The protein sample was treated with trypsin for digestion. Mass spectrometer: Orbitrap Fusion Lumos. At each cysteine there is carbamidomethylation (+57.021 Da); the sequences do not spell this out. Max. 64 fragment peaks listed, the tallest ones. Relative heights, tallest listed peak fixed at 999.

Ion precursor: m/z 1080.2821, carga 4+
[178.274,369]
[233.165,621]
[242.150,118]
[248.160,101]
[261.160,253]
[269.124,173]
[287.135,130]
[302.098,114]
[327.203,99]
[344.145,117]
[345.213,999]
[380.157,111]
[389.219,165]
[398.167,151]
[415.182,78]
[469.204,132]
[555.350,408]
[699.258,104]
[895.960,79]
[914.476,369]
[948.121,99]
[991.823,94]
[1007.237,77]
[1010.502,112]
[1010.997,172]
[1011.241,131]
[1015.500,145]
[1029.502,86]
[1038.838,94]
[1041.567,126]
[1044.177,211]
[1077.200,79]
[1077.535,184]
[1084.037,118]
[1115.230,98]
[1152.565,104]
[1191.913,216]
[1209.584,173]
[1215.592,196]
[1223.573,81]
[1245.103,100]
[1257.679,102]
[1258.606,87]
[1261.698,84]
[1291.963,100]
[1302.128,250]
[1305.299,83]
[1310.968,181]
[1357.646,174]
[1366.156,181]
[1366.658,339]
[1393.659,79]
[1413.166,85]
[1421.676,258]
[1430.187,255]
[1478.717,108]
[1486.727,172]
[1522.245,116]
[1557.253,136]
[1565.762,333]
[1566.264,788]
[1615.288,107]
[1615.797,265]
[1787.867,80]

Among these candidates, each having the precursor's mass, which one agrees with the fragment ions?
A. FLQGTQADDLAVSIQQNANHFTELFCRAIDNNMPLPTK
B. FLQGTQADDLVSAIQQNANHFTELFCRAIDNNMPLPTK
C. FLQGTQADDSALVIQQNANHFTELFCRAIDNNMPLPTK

Pick B, FLQGTQADDLVSAIQQNANHFTELFCRAIDNNMPLPTK. Matched b and y ions: 19 for A, 22 for B and 17 for C.

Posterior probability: 0.99
Assignments: 248.160 -> y2; 345.213 -> y3; 555.350 -> y5; 914.476 -> y8; 1029.502 -> y9; 1010.502 -> y17^2; 1084.037 -> y18^2; 1152.565 -> y19^2; 1209.584 -> y20^2; 1245.103 -> y21^2; 1302.128 -> y22^2; 1366.156 -> y23^2; 1430.187 -> y24^2; 1486.727 -> y25^2; 1522.245 -> y26^2; 1565.762 -> y27^2; 1044.177 -> y27^3; 1615.288 -> y28^2; 1077.200 -> y28^3; 261.160 -> b2; 389.219 -> b3; 1357.646 -> b36^3; 327.203 -> y3-H2O; 1421.676 -> y24-NH3^2; 1557.253 -> y27-NH3^2; 233.165 -> a2; 242.150 -> int LQ; 269.124 -> int QGT-H2O; 287.135 -> int QGT; 302.098 -> int ADD; 344.145 -> int DDL; 415.182 -> int ADDL; 1010.997 -> y17^2 iso1; 1077.535 -> y28^3 iso1; 1366.658 -> y23^2 iso1; 1566.264 -> y27^2 iso1; 1615.797 -> y28^2 iso1